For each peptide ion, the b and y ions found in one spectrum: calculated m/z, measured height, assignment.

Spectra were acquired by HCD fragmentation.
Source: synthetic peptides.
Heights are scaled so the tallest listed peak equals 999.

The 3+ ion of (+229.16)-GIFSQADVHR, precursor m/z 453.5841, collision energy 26
156.59 50 y2²⁺
175.12 260 y1
206.13 110 y3²⁺
263.64 70 y4²⁺
287.19 60 b1
299.16 130 y5²⁺
312.18 250 y2
363.19 20 y6²⁺
400.28 979 b2
406.70 40 y7²⁺
411.25 400 y3
526.27 739 y4
547.34 999 b3
597.31 939 y5
634.38 460 b4
725.37 140 y6
762.43 200 b5
812.40 90 y7
833.47 30 b6
948.50 70 b7

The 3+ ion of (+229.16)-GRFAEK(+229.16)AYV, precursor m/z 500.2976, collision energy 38
118.09 344 y1
222.15 930 b2²⁺
281.15 999 y2
295.68 138 b3²⁺
331.20 69 b4²⁺
395.72 861 b5²⁺
443.29 69 b2
574.35 586 b6²⁺
609.87 241 b7²⁺
691.40 172 b8²⁺
709.44 620 y4
790.44 448 b5
838.49 241 y5
909.52 276 y6
1056.59 172 y7

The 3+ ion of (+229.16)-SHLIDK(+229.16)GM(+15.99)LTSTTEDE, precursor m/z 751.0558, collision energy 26
148.06 243 y1
263.09 918 y2
284.18 81 b3²⁺
340.72 108 b4²⁺
392.13 243 y3
398.23 189 b5²⁺
454.26 162 b2
493.18 351 y4
567.35 135 b3
576.86 324 b6²⁺
594.23 108 y5
678.89 351 b8²⁺
681.26 216 y6
735.43 864 b9²⁺
785.96 999 b10²⁺
795.46 162 b5
829.47 594 b11²⁺
879.99 594 b12²⁺
930.52 621 b13²⁺
995.04 675 b14²⁺
1052.55 162 b15²⁺

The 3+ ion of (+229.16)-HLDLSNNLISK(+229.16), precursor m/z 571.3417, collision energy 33
288.70 10 y3²⁺
298.17 90 b3²⁺
354.72 70 b4²⁺
367.23 60 b1
376.28 160 y1
398.23 70 b5²⁺
455.25 180 b6²⁺
463.31 999 y2
480.31 40 b2
512.27 430 b7²⁺
568.82 140 b8²⁺
576.39 639 y3
595.34 180 b3
689.48 60 y4
708.42 80 b4
795.46 60 b5
803.52 10 y5
909.50 60 b6
1023.54 70 b7
1136.63 20 b8

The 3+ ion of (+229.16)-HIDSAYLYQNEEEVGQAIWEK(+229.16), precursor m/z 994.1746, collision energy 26
376.28 476 y1
458.74 119 b6²⁺
480.31 48 b2
505.32 357 y2
515.28 166 b7²⁺
595.34 95 b3
596.81 95 b8²⁺
660.84 143 b9²⁺
691.40 999 y3
717.86 95 b10²⁺
753.41 143 b5
782.39 309 b11²⁺
804.48 500 y4
846.91 380 b12²⁺
875.52 452 y5
911.43 690 b13²⁺
916.47 238 b6
960.96 309 b14²⁺
1003.58 143 y6
1029.56 357 b7
1053.50 143 b16²⁺
1060.60 642 y7
1089.02 262 b17²⁺
1159.67 166 y8
1192.62 262 b8
1288.71 71 y9
1320.68 143 b9

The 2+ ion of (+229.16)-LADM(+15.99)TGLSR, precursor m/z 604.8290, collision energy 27
175.12 290 y1
262.15 40 y2
343.25 320 b1
414.29 100 b2
432.26 70 y4
529.32 999 b3
533.30 30 y5
676.35 30 b4
680.34 460 y6
777.40 40 b5
795.37 40 y7
834.42 50 b6
866.40 110 y8
947.51 80 b7
1034.54 50 b8

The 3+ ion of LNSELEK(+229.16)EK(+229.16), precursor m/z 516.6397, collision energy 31
228.13 170 b2
315.17 40 b3
376.28 80 y1
431.79 240 y3²⁺
444.21 20 b4
496.31 440 y4²⁺
505.32 120 y2
552.86 549 y5²⁺
617.38 240 y6²⁺
660.89 999 y7²⁺
717.91 310 y8²⁺

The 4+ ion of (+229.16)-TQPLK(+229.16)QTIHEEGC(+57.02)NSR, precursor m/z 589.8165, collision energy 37
175.12 160 y1
262.15 30 y2
331.22 60 b1
376.19 50 y3
459.28 450 b2
494.70 390 y8²⁺
502.64 100 b9³⁺
513.84 440 b5²⁺
536.22 50 y4
545.66 110 b10³⁺
551.24 30 y9²⁺
577.87 420 b6²⁺
588.67 60 b11³⁺
593.25 370 y5
607.68 20 b12³⁺
628.39 999 b7²⁺
633.33 60 y14³⁺
669.41 50 b4
684.93 529 b8²⁺
722.29 500 y6
728.05 100 b15³⁺
753.46 60 b9²⁺
844.42 30 y12²⁺
851.33 719 y7
949.49 60 y14²⁺
988.39 380 y8
1101.47 40 y9
1202.52 30 y10

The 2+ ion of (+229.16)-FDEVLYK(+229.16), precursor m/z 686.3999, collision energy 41
376.28 420 y1
377.24 160 b1
492.27 799 b2
539.34 390 y2
621.31 999 b3
652.42 250 y3
720.38 539 b4
751.49 80 y4
833.46 280 b5
880.53 90 y5
995.56 60 y6
996.52 60 b6

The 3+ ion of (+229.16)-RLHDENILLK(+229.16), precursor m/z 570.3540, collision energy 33
193.64 10 b1²⁺
250.18 10 b2²⁺
318.71 100 b3²⁺
376.22 909 b4²⁺
376.28 609 y1
386.27 40 b1
440.75 400 b5²⁺
489.36 999 y2
497.77 979 b6²⁺
499.36 30 b2
554.31 969 b7²⁺
602.44 899 y3
605.85 40 y8²⁺
610.85 709 b8²⁺
636.41 30 b3
662.40 20 y9²⁺
667.39 160 b9²⁺
715.53 120 y4
751.44 40 b4
829.57 130 y5
880.48 20 b5
958.61 160 y6
994.53 70 b6
1073.64 20 y7
1107.61 20 b7
1220.69 20 b8